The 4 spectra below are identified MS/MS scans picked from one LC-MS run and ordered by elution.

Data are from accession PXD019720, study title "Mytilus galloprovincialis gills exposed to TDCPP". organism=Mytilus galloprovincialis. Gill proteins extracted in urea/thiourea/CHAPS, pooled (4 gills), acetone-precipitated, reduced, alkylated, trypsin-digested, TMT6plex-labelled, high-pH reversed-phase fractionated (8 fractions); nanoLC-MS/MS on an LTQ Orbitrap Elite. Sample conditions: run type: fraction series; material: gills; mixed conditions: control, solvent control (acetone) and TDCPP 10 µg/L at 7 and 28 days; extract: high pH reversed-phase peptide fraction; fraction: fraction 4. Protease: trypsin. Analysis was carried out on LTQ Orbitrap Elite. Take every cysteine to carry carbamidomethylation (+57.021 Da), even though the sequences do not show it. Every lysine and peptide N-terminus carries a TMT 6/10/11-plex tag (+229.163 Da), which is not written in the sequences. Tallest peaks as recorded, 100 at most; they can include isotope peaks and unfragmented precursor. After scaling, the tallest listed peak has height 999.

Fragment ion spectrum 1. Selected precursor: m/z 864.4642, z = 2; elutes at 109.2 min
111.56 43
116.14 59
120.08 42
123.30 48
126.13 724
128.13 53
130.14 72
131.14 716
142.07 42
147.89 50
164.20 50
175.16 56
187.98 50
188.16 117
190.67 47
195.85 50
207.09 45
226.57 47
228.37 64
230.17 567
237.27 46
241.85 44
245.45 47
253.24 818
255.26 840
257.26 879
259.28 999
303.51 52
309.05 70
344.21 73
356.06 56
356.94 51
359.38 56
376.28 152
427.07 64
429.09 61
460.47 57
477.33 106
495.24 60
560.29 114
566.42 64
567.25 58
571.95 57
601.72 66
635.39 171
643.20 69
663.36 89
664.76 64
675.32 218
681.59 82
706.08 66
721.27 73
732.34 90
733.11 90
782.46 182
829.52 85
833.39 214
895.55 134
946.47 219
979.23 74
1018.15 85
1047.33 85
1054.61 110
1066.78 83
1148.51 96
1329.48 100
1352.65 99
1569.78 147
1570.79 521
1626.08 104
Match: NTDDGTLFTGTK
Match confidence: high, 99%
Alternatives: none
Monoisotopic mass: 1726.9143 Da | Explained intensity: 35% | Stretches of unproven order: T2-D3, T9-G10
Matched peaks: 126.13 (tag reporter), 131.14 (tag reporter), 230.17 (whole tag), 946.47 (b7), 675.32 (b4), 833.39 (b6), 782.46 (y5), 635.39 (y4), 376.28 (y1), 895.55 (y6), 560.29 (b3), 477.33 (y2), 1352.65 (b11), 732.34 (b5), 344.21 (b1), 130.14 (tag reporter), 128.13 (tag reporter), 120.08 (F immonium)

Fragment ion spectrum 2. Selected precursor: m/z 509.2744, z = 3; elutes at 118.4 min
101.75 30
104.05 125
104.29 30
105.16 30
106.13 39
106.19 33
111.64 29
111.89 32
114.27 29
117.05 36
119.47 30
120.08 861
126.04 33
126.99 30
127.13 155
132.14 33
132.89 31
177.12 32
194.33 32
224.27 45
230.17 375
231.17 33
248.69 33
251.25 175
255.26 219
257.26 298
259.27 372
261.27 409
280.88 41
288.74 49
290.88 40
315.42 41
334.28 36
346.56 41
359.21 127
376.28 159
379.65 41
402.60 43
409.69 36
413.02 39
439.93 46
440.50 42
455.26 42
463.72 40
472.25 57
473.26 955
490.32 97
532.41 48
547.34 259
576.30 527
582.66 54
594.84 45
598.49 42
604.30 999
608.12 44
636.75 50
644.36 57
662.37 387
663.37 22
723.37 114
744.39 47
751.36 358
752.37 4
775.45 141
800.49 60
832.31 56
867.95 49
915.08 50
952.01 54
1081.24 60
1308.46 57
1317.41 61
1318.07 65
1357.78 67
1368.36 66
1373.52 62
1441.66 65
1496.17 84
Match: ENMFLDGNK
Match confidence: high, 99%
Alternatives: none
Monoisotopic mass: 1524.8012 Da | Explained intensity: 60% | Stretches of unproven order: none
Matched peaks: 604.30 (b3), 473.26 (b2), 120.08 (F immonium), 576.30 (a3), 662.37 (y4), 230.17 (whole tag), 751.36 (b4), 547.34 (y3), 376.28 (y1), 127.13 (tag reporter), 775.45 (y5), 359.21 (b1), 104.05 (M immonium), 723.37 (a4), 490.32 (y2), 644.36 (y4-H2O), 231.17 (whole tag iso1), 663.37 (y4 iso1), 752.37 (b4 iso1)

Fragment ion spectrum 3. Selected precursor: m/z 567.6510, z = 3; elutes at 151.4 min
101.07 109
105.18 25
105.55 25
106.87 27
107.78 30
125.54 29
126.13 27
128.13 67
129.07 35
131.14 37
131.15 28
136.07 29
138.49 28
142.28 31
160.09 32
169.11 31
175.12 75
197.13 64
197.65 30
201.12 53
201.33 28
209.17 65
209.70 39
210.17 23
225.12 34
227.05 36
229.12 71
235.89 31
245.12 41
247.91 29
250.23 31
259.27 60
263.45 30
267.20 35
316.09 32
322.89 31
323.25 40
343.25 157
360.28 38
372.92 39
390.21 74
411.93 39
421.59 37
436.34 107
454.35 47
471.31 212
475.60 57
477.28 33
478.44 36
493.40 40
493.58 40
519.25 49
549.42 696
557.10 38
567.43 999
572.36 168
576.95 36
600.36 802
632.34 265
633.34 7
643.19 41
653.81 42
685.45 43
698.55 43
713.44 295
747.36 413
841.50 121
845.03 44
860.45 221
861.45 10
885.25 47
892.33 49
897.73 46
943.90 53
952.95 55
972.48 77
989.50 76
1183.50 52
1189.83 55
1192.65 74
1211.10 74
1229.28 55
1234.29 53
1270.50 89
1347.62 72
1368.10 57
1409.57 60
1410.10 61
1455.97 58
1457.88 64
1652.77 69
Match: LQELQIDLEQSR
Match confidence: high, 99%
Alternatives: none
Monoisotopic mass: 1699.9308 Da | Explained intensity: 41% | Stretches of unproven order: Q10-S11
Matched peaks: 600.36 (b3), 747.36 (y6), 713.44 (b4), 632.34 (y5), 860.45 (y7), 471.31 (b2), 572.36 (a3), 343.25 (b1), 841.50 (b5), 101.07 (Q immonium), 175.12 (y1), 390.21 (y3), 229.12 (int(ID)), 128.13 (tag reporter), 201.12 (int(ID-CO)), 519.25 (y4), 685.45 (a4), 245.12 (y2-NH3), 131.14 (tag reporter), 126.13 (tag reporter), 861.45 (y7 iso1), 633.34 (y5 iso1)

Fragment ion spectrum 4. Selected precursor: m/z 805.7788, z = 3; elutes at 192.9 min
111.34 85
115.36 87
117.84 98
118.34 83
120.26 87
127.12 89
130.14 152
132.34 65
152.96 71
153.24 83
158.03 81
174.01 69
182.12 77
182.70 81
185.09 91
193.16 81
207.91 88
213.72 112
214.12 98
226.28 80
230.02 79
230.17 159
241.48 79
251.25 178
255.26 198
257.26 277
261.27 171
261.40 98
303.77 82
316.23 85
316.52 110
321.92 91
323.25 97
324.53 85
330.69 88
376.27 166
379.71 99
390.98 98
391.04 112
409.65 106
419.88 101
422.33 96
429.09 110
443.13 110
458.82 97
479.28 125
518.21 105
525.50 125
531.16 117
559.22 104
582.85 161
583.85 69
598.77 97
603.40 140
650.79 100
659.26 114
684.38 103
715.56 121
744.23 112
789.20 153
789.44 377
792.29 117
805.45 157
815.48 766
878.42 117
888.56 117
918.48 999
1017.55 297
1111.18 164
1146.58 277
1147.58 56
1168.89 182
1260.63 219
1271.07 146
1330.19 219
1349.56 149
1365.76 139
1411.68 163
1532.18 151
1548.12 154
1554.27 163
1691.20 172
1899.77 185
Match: LLSMDEVENVGAIPDNLK
Match confidence: fairly high, 90%
Alternatives: none
Monoisotopic mass: 2414.3133 Da | Explained intensity: 31% | Stretches of unproven order: L1-D5, V10-I13, P14-D15, N16-L17
Matched peaks: 918.48 (b6), 815.48 (y5), 789.44 (b5), 1017.55 (b7), 1146.58 (b8), 1260.63 (b9), 376.27 (y1), 230.17 (whole tag), 130.14 (tag reporter), 603.40 (y3), 127.12 (tag reporter), 1147.58 (b8 iso1)